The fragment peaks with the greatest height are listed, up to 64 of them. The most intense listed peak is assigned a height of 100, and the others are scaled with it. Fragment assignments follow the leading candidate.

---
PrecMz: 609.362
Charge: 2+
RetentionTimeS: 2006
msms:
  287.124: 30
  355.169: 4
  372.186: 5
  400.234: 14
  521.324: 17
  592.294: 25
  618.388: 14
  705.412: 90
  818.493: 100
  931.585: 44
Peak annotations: 521.324 y(10)-H2O++, 618.388 y(6), 705.412 y(7), 818.493 y(8), 931.585 y(9)
Match: GTQLLSTTLGVK [0.90]

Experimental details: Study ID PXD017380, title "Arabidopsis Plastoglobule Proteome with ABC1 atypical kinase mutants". The biological material was derived from Arabidopsis thaliana. Sample details: strain: Col-0; time: 2.5 weeks growth; medium: soil, 16 hour photoperiod. The digest was prepared with trypsin. The instrument was Q Exactive.